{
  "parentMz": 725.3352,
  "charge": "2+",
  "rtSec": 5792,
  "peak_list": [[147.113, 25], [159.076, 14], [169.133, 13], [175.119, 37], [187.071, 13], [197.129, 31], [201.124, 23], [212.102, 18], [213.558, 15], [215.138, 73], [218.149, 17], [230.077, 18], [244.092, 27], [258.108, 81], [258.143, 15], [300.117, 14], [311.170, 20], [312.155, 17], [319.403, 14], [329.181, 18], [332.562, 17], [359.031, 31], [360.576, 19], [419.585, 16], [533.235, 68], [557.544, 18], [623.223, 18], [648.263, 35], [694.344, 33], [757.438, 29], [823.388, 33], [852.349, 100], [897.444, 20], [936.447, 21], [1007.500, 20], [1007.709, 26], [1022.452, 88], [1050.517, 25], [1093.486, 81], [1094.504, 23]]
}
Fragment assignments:
m/z 175.12: y1 +R
m/z 533.24: y5
m/z 648.26: y6 +D
m/z 852.35: y8 +GF
m/z 1022.45: y10 +GI
m/z 1093.49: y11 +A
m/z 187.07: b2 +EG
m/z 258.11: b3 +A
m/z 159.08: a2
m/z 244.09: internal-GDA
ID: EGAVAGIGFDGDADR, 99%
Chemical formula: C60H92N18O24; Calculated mass: 1448.6532 Da; Cleavages seen: 8 of 14; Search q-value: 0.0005; Protein match: Phosphomannomutase (B9G79_00085, A0A1Z3N3L9); Location: 229-243; Organism: Bdellovibrio bacteriovorus; Precursor neutral mass: 1448.656 Da; Order not fixed by the main ion series: E1-G2, G6-I7, G8-F9, G11-D14

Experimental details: Sample details: organism: Bdellovibrio bacteriovorus; material: cells; extract: whole cell extract; method: Q Exactive, HCD, 120 min gradient. Peptides were generated by digestion with trypsin. Spectra were acquired by HCD fragmentation.